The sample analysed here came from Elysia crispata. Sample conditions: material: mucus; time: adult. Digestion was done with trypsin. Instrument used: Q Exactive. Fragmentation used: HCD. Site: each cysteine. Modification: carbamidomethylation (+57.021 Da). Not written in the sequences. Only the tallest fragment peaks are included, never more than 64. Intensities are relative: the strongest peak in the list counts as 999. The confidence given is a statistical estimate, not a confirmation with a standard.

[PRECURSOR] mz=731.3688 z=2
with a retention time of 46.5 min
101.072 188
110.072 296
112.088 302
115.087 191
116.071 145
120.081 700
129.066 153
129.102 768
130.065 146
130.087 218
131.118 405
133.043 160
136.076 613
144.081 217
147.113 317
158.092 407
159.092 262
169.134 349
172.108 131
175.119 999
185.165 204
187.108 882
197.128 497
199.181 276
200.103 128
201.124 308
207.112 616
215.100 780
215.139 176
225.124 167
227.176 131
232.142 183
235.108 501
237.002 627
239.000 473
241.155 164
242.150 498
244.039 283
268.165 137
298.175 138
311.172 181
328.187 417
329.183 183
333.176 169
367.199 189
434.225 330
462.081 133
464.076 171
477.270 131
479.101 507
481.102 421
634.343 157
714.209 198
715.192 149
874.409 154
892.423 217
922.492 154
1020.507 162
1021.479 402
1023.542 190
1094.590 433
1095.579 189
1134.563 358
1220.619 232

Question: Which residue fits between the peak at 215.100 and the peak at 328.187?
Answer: The match is leucine or isoleucine (L/I): gap 113.087, residue mass 113.084.

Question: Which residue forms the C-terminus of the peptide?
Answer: Lysine, symbol K.

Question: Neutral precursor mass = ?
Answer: Mass (neutral) 1460.723 Da, computed as (m/z − 1.00728) × 2.

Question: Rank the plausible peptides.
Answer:
#1 DVILEEESITGEK - firm, 99%

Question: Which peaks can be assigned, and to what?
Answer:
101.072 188 [unassigned]
110.072 296 [unassigned]
112.088 302 [unassigned]
115.087 191 [unassigned]
116.071 145 [unassigned]
120.081 700 [unassigned]
129.066 153 [unassigned]
129.102 768 [y(1)-18]
130.065 146 [unassigned]
130.087 218 [y(1)-17]
131.118 405 [unassigned]
133.043 160 [unassigned]
136.076 613 [unassigned]
144.081 217 [unassigned]
147.113 317 [y(1)]
158.092 407 [unassigned]
159.092 262 [unassigned]
169.134 349 [unassigned]
172.108 131 [unassigned]
175.119 999 [unassigned]
185.165 204 [unassigned]
187.108 882 [a(2)]
197.128 497 [unassigned]
199.181 276 [unassigned]
200.103 128 [unassigned]
201.124 308 [unassigned]
207.112 616 [unassigned]
215.100 780 [b(2)]
215.139 176 [unassigned]
225.124 167 [unassigned]
227.176 131 [unassigned]
232.142 183 [unassigned]
235.108 501 [unassigned]
237.002 627 [unassigned]
239.000 473 [unassigned]
241.155 164 [unassigned]
242.150 498 [unassigned]
244.039 283 [unassigned]
268.165 137 [unassigned]
298.175 138 [unassigned]
311.172 181 [unassigned]
328.187 417 [b(3)]
329.183 183 [unassigned]
333.176 169 [y(3)]
367.199 189 [unassigned]
434.225 330 [y(4)]
462.081 133 [unassigned]
464.076 171 [unassigned]
477.270 131 [unassigned]
479.101 507 [unassigned]
481.102 421 [unassigned]
634.343 157 [y(6)]
714.209 198 [unassigned]
715.192 149 [unassigned]
874.409 154 [y(8)-18]
892.423 217 [y(8)]
922.492 154 [unassigned]
1020.507 162 [unassigned]
1021.479 402 [y(9)]
1023.542 190 [unassigned]
1094.590 433 [unassigned]
1095.579 189 [unassigned]
1134.563 358 [y(10)]
1220.619 232 [unassigned]

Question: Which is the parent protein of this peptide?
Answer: C2 domain-containing protein (RRG08_018715, A0AAE0YG56), residues 464 to 476.

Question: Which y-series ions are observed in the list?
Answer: y1, y3, y4, y6, y8, y9 and y10.